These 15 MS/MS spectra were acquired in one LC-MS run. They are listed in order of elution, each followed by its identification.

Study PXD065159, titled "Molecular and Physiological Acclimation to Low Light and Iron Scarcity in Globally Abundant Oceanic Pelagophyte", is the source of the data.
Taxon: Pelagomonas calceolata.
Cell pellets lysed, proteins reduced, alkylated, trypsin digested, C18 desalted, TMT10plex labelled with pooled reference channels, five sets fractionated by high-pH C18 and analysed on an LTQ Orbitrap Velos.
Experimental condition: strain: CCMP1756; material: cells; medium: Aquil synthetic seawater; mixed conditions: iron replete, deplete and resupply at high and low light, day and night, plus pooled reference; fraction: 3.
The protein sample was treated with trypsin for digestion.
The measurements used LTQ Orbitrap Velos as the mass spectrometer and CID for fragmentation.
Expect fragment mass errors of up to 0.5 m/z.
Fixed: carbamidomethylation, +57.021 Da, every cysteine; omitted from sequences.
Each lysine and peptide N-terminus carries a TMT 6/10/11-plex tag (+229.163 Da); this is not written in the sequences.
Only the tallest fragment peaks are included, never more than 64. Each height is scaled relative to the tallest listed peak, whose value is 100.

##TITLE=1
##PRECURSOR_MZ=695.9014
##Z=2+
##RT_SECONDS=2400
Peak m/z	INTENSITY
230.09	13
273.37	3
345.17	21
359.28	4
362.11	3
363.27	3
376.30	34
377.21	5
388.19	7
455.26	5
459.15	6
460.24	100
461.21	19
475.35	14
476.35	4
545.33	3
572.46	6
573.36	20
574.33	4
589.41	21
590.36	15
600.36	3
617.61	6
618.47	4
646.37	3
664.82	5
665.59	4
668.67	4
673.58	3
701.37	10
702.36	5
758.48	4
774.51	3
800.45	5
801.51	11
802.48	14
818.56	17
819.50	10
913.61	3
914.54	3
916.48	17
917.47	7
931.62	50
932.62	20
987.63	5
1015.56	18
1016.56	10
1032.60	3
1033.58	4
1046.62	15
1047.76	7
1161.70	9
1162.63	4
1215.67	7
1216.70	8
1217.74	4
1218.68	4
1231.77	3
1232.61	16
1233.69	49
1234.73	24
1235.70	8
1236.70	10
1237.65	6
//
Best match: DDLQTNVK (confident)
Share of listed intensity explained: 66%; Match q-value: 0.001; Taxon: Pelagomonas calceolata; Precursor neutral mass: 1389.788 Da
Fragment matches:
  345.17 b1
  359.28 y1-NH3
  376.30 y1
  377.21 y1+i
  460.24 b2
  461.21 b2+i
  475.35 y2
  476.35 y2+i
  545.33 a3
  572.46 y3-NH3
  573.36 b3
  574.33 b3+i
  589.41 y3
  701.37 b4
  702.36 b4+i
  774.51 a5
  800.45 y5-H2O
  801.51 y5-NH3
  802.48 b5
  818.56 y5
  819.50 y5+i
  913.61 y6-H2O
  916.48 b6
  917.47 b6+i
  931.62 y6
  932.62 y6+i
  987.63 a7
  1015.56 b7
  1016.56 b7+i
  1046.62 y7
  1047.76 y7+i

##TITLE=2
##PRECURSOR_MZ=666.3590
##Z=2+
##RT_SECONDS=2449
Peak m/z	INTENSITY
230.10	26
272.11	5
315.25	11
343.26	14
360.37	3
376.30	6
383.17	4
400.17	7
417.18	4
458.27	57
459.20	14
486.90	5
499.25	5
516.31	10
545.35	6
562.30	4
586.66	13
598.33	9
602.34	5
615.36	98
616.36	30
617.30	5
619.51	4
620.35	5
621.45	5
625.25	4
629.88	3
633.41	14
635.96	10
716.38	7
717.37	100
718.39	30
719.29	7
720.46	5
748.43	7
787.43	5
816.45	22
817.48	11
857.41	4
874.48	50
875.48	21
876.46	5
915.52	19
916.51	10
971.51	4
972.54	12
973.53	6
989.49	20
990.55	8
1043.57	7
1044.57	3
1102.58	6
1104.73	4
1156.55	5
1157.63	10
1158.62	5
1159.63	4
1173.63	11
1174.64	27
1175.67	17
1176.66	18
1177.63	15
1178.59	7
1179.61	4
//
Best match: IDSGDVVGANR (confident)
Share of listed intensity explained: 70%; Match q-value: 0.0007; Precursor neutral mass: 1330.703 Da
Fragment matches:
  272.11 y2-NH3
  315.25 a1
  343.26 b1
  400.17 y4-NH3
  417.18 y4
  458.27 b2
  459.20 b2+i
  499.25 y5-NH3
  516.31 y5
  545.35 b3
  598.33 y6-NH3
  602.34 b4
  615.36 y6
  616.36 y6+i
  717.37 b5
  718.39 b5+i
  787.43 y8
  816.45 b6
  817.48 b6+i
  857.41 y9-NH3
  874.48 y9
  875.48 y9+i
  915.52 b7
  916.51 b7+i
  971.51 y10-H2O
  972.54 b8
  973.53 b8+i
  989.49 y10
  990.55 y10+i
  1043.57 b9
  1044.57 b9+i
  1157.63 b10
  1158.62 b10+i

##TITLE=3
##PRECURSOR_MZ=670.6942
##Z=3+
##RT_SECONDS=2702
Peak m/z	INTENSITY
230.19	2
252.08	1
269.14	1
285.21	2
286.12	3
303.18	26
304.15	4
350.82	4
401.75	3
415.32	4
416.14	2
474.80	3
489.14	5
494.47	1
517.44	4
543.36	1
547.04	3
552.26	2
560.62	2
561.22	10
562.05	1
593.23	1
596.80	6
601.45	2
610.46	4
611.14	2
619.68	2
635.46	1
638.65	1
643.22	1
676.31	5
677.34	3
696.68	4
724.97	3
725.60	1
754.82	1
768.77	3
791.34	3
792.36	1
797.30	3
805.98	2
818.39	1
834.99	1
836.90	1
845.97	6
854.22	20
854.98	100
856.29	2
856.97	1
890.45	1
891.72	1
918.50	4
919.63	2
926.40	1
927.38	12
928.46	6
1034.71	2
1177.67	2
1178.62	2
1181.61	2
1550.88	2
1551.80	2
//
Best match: LKEFGSVDGGSGDQR (confident)
Share of listed intensity explained: 34%; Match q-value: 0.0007; Taxon: Pelagomonas calceolata; Precursor neutral mass: 2009.061 Da
Fragment matches:
  286.12 y2-NH3
  303.18 y2
  350.82 b2^2
  415.32 b3^2
  517.44 b5^2
  561.22 b6^2
  610.46 b7^2
  676.31 y7
  677.34 y7+i
  696.68 b9^2
  724.97 b10^2
  768.77 b11^2
  791.34 y8
  792.36 y8+i
  797.30 b12^2
  854.22 b13^2
  890.45 y9
  918.50 b14^2

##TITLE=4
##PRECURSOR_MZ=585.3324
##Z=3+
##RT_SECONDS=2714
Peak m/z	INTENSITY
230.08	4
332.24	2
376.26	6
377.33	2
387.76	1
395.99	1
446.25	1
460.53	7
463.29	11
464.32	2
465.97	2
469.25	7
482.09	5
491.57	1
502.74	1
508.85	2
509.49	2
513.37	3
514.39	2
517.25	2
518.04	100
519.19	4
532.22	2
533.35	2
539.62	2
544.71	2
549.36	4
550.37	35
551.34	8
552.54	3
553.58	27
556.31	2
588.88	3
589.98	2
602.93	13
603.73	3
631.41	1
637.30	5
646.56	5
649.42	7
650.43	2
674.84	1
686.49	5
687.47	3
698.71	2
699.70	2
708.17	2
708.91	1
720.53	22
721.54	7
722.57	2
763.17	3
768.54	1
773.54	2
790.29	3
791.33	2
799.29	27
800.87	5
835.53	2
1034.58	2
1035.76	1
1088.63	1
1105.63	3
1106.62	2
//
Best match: FRGLSEDAVSSK (confident)
Share of listed intensity explained: 67%; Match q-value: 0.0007; Taxon: Pelagomonas calceolata; Precursor neutral mass: 1752.975 Da
Fragment matches:
  376.26 y1
  463.29 y2
  464.32 y2+i
  518.04 b7^2
  550.37 y3
  551.34 y3+i
  553.58 b8^2
  602.93 b9^2
  637.30 b10-H2O^2
  646.56 b10^2
  649.42 y4
  650.43 y4+i
  686.49 b4-NH3
  720.53 y5
  721.54 y5+i
  773.54 b5-NH3
  835.53 y6
  1034.58 b7
  1035.76 b7+i
  1105.63 b8
  1106.62 b8+i

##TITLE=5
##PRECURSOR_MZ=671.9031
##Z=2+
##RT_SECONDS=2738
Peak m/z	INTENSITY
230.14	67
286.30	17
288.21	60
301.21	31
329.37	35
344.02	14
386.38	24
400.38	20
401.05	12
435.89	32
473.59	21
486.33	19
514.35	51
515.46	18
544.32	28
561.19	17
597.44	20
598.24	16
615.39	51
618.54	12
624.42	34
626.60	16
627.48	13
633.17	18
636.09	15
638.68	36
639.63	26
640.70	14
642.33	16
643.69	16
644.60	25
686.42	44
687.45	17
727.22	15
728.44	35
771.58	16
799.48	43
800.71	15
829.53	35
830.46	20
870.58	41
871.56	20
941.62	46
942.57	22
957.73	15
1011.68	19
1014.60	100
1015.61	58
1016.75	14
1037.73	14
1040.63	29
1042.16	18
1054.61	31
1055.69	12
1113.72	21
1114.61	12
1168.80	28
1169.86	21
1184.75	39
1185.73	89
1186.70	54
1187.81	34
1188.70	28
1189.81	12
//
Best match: VGQTALAAVQR (confident)
Share of listed intensity explained: 46%; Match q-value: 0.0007; Taxon: Pelagomonas calceolata; Precursor neutral mass: 1341.792 Da
Fragment matches:
  301.21 a1
  329.37 y6^2 or b1
  386.38 b2
  486.33 a3
  514.35 b3
  515.46 b3+i
  544.32 y5
  597.44 b4-H2O
  615.39 b4
  686.42 b5
  687.45 b5+i
  728.44 y7
  799.48 b6
  829.53 y8
  830.46 y8+i
  870.58 b7
  871.56 b7+i
  941.62 b8
  942.57 b8+i
  1014.60 y10
  1015.61 y10+i
  1040.63 b9
  1168.80 b10
  1169.86 b10+i

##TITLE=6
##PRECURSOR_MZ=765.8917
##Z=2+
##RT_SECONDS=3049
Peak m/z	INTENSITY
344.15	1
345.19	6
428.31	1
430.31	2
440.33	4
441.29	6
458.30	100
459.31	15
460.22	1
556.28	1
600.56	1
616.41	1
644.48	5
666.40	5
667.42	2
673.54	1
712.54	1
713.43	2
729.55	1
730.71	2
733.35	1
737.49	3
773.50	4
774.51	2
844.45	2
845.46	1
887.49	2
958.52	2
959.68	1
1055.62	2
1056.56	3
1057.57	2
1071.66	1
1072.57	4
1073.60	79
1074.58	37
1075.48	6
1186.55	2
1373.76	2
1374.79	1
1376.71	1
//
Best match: DLWEANDPSVR (confident)
Share of listed intensity explained: 77%; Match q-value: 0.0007; Precursor neutral mass: 1529.769 Da
Fragment matches:
  345.19 b1
  430.31 a2
  458.30 y4 or b2
  616.41 a3
  644.48 b3
  773.50 b4
  774.51 b4+i
  844.45 b5
  845.46 b5+i
  958.52 b6
  959.68 b6+i
  1073.60 y9
  1074.58 y9+i
  1186.55 y10

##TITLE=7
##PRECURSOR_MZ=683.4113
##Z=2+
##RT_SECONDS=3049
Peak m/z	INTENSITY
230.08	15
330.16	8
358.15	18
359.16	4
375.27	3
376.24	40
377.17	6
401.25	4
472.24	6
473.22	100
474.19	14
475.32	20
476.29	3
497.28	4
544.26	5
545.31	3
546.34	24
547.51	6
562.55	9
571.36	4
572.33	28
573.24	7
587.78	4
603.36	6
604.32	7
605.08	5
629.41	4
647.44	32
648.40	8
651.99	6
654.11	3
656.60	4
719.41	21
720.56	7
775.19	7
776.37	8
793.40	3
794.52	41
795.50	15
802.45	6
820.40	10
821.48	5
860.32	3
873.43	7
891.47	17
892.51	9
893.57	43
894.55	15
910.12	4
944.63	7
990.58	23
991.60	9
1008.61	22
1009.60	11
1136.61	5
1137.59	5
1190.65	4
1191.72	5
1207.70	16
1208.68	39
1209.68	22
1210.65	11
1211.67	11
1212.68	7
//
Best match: QDVFTAVK (confident)
Share of listed intensity explained: 69%; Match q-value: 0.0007; Taxon: Pelagomonas calceolata; Precursor neutral mass: 1364.808 Da
Fragment matches:
  330.16 a1
  358.15 b1
  376.24 y1
  377.17 y1+i
  473.22 b2
  474.19 b2+i
  475.32 y2
  476.29 y2+i
  544.26 a3
  546.34 y3
  547.51 y3+i
  572.33 b3
  573.24 b3+i
  629.41 y4-H2O
  647.44 y4
  648.40 y4+i
  719.41 b4
  720.56 b4+i
  794.52 y5
  795.50 y5+i
  802.45 b5-H2O
  820.40 b5
  821.48 b5+i
  873.43 b6-H2O
  891.47 b6
  892.51 b6+i
  893.57 y6
  894.55 y6+i
  990.58 b7
  1008.61 y7
  1009.60 y7+i

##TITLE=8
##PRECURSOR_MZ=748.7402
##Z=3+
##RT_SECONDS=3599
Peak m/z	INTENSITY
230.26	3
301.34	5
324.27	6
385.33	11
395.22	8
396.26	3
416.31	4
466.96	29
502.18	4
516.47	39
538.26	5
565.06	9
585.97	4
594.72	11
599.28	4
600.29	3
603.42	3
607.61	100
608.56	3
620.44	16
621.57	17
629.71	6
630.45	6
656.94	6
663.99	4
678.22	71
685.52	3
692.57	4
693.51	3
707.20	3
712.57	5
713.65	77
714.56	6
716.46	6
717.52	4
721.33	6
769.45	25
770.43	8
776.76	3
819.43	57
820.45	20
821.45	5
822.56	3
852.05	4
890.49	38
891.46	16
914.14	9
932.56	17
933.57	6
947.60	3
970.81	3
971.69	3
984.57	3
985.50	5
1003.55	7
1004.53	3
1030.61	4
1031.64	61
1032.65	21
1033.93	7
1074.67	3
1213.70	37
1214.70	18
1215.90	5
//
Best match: APGGSLGYVPLIAPTTTDER (confident)
Share of listed intensity explained: 80%; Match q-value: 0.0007; Taxon: Pelagomonas calceolata; Precursor neutral mass: 2243.199 Da
Fragment matches:
  301.34 b1
  385.33 b7^2
  466.96 b8^2
  516.47 b9^2
  565.06 b10^2
  603.42 y5-H2O
  607.61 y11^2
  621.57 b11^2
  656.94 y12^2
  678.22 b12^2
  712.57 b6
  713.65 b13^2
  769.45 b7
  770.43 b7+i
  819.43 y7
  820.45 y7+i
  890.49 y8
  891.46 y8+i
  932.56 b8
  933.57 b8+i
  985.50 y9-H2O
  1003.55 y9
  1004.53 y9+i
  1031.64 b9
  1032.65 b9+i
  1213.70 y11
  1214.70 y11+i

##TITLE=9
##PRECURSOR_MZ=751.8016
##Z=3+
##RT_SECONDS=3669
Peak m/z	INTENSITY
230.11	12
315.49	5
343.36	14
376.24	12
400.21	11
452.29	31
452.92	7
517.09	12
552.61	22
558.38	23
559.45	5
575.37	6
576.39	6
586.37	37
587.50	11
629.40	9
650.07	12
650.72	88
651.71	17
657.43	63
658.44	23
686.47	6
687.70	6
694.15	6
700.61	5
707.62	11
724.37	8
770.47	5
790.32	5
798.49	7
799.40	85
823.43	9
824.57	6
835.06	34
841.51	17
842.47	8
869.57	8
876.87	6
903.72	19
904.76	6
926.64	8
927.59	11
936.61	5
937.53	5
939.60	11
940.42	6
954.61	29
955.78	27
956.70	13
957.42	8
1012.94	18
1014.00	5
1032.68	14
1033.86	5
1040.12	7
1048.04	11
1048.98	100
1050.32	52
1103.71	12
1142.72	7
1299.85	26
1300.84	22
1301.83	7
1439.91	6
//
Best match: LGWAPSIPVAEGLKK (confident)
Share of listed intensity explained: 59%; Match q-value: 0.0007; Taxon: Pelagomonas calceolata; Precursor neutral mass: 2252.383 Da
Fragment matches:
  343.36 b1
  376.24 y1
  400.21 b2
  452.29 y4^2
  517.09 y5^2
  552.61 y6^2
  558.38 a3
  586.37 b3
  587.50 b3+i
  629.40 a4
  650.72 y8^2
  657.43 b4
  658.44 b4+i
  799.40 y11^2
  823.43 b6-H2O
  824.57 b6-H2O+i
  841.51 b6
  842.47 b6+i
  903.72 y4
  904.76 y4+i
  926.64 a7
  927.59 y13^2
  936.61 b7-H2O
  939.60 b14^2
  954.61 b7
  1032.68 y5
  1033.86 y5+i
  1103.71 y6
  1299.85 y8
  1300.84 y8+i

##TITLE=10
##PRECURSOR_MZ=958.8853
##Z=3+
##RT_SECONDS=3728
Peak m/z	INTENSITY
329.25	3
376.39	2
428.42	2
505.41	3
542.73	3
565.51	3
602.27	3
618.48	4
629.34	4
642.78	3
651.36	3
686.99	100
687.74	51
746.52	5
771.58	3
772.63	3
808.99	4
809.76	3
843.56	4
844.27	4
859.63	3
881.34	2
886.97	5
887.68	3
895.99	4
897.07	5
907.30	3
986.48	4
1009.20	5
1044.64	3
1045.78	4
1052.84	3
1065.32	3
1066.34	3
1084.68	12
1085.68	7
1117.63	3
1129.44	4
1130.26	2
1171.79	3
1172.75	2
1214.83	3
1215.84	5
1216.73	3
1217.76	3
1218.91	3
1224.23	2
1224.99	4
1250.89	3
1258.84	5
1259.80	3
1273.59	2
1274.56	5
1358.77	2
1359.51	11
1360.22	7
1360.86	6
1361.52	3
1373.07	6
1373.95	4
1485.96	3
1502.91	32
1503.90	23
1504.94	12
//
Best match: VVTLEKEDPFSSPQLQLEK (confident)
Share of listed intensity explained: 51%; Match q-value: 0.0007; Taxon: Pelagomonas calceolata; Precursor neutral mass: 2873.634 Da
Fragment matches:
  329.25 b1
  376.39 y1
  428.42 b2
  505.41 y2
  618.48 y3
  686.99 b8^2
  746.52 y4
  771.58 b5
  808.99 b10^2
  859.63 y5
  1052.84 y14^2
  1065.32 b15^2
  1084.68 y7
  1085.68 y7+i
  1171.79 y8
  1172.75 y8+i
  1224.23 y17^2
  1258.84 y9
  1259.80 y9+i
  1502.91 y11
  1503.90 y11+i

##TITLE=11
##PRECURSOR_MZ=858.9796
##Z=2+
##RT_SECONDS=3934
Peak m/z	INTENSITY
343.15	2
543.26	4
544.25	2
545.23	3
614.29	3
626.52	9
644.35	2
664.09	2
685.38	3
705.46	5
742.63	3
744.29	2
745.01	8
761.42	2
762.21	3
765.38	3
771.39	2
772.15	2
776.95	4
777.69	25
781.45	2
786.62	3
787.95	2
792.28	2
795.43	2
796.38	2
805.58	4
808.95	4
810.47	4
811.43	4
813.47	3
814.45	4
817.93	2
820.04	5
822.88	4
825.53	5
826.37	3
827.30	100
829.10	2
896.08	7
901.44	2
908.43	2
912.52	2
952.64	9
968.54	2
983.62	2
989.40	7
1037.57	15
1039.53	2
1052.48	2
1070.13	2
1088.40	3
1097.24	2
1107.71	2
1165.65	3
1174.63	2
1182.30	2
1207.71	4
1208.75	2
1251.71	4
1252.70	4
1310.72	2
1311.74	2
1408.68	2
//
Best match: IAEAAGAVAVM(ox)ALER (probable)
Share of listed intensity explained: 6%; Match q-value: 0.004; Taxon: Pelagomonas calceolata; Precursor neutral mass: 1715.945 Da
Fragment matches:
  614.29 b4
  685.38 b5
  742.63 b6
  805.58 y7
  813.47 b7
  983.62 b9
  1174.63 y12

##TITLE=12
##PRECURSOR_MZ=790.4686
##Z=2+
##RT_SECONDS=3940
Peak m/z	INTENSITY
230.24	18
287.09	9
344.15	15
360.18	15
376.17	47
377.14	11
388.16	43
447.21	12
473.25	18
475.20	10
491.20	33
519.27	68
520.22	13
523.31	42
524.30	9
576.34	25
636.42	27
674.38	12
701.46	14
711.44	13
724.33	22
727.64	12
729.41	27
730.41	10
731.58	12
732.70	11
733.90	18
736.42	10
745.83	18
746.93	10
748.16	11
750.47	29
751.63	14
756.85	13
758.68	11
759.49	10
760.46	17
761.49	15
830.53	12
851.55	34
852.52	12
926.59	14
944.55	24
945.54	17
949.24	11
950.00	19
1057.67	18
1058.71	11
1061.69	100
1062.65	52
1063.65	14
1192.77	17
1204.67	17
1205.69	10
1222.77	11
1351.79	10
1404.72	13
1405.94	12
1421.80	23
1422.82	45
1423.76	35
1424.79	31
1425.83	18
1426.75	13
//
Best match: GTMPLTNLFK (confident)
Share of listed intensity explained: 58%; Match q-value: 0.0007; Precursor neutral mass: 1578.923 Da
Fragment matches:
  287.09 b1
  360.18 a2
  376.17 y1
  377.14 y1+i
  388.16 b2
  491.20 a3
  519.27 b3
  520.22 b3+i
  523.31 y2
  524.30 y2+i
  636.42 y3
  701.46 a5
  711.44 b5-H2O
  729.41 b5
  730.41 b5+i
  750.47 y4
  751.63 y4+i
  830.53 b6
  851.55 y5
  852.52 y5+i
  926.59 b7-H2O
  944.55 b7
  945.54 b7+i
  1057.67 b8
  1058.71 b8+i
  1061.69 y7
  1062.65 y7+i
  1192.77 y8
  1204.67 b9
  1205.69 b9+i

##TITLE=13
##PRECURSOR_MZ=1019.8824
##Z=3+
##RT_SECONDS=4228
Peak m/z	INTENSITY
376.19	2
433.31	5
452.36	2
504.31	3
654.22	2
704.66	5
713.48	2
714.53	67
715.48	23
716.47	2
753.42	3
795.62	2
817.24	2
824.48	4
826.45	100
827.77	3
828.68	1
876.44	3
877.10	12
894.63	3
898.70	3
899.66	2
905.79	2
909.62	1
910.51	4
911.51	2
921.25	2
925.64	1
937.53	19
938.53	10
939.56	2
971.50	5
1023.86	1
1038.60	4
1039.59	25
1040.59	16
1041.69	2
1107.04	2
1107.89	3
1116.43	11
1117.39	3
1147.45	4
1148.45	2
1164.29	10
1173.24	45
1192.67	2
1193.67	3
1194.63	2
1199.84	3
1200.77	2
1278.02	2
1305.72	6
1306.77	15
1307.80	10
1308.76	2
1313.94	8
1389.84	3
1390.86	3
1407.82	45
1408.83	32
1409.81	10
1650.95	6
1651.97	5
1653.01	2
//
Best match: LPYSGYEPGLTPPEQWDAIPLAGK (confident)
Share of listed intensity explained: 68%; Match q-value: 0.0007; Taxon: Pelagomonas calceolata; Precursor neutral mass: 3056.625 Da
Fragment matches:
  376.19 y1
  433.31 y2
  504.31 y3
  714.53 y5
  715.48 y5+i
  826.45 y13^2
  876.44 y14^2
  898.70 y7
  899.66 y7+i
  910.51 b6
  911.51 b6+i
  921.25 b15-H2O^2
  1039.59 b7
  1040.59 b7+i
  1116.43 b18^2
  1193.67 b9
  1194.63 b9+i
  1199.84 y9
  1200.77 y9+i
  1306.77 b10
  1307.80 b10+i
  1389.84 b11-H2O
  1390.86 b11-H2O+i
  1407.82 b11
  1408.83 b11+i
  1650.95 y13
  1651.97 y13+i

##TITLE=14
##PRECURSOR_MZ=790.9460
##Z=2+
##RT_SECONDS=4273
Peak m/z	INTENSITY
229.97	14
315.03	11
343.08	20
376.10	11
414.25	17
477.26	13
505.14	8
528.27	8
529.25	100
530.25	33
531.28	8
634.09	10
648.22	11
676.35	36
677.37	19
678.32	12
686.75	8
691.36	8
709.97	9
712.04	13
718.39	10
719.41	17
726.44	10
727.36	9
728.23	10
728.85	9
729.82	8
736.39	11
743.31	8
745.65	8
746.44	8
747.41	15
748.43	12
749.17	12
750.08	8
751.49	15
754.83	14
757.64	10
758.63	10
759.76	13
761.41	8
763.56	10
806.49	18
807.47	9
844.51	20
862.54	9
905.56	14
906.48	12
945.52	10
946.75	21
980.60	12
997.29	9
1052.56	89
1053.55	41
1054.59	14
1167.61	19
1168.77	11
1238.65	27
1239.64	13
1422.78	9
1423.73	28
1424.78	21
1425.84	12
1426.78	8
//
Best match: LADFVSTLSAATR (confident)
Share of listed intensity explained: 51%; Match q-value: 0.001; Taxon: Pelagomonas calceolata; Precursor neutral mass: 1579.877 Da
Fragment matches:
  414.25 b2
  505.14 y5
  529.25 b3
  530.25 b3+i
  676.35 b4
  677.37 b4+i
  719.41 y7
  747.41 a5
  806.49 y8
  807.47 y8+i
  844.51 b6-H2O
  862.54 b6
  905.56 y9
  945.52 b7-H2O
  1052.56 y10
  1053.55 y10+i
  1167.61 y11
  1168.77 y11+i
  1238.65 y12
  1239.64 y12+i

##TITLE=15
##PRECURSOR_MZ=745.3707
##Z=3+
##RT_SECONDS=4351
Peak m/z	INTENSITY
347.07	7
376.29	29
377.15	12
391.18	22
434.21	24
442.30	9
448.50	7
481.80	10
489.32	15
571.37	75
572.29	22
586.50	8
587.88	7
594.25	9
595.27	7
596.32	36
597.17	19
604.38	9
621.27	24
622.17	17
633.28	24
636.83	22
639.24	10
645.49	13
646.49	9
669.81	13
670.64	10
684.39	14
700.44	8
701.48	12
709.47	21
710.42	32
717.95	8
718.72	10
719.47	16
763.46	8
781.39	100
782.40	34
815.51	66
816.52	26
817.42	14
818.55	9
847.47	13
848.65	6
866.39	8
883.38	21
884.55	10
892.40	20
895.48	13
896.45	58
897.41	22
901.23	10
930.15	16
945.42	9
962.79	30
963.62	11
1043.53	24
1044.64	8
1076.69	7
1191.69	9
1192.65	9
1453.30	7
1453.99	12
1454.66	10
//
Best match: VLEPFFNDFDPSYSATR (confident)
Share of listed intensity explained: 56%; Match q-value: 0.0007; Taxon: Pelagomonas calceolata; Precursor neutral mass: 2233.090 Da
Fragment matches:
  347.07 y3
  391.18 y7^2
  434.21 y4
  442.30 b2
  571.37 b3
  572.29 b3+i
  596.32 b8^2
  636.83 y11^2
  669.81 b9^2
  684.39 y6
  701.48 y12-H2O^2
  710.42 y12^2
  763.46 y7-H2O
  781.39 y7
  782.40 y7+i
  815.51 b5
  816.52 b5+i
  896.45 y8
  897.41 y8+i
  901.23 b13^2
  1043.53 y9
  1044.64 y9+i
  1076.69 b7
  1191.69 b8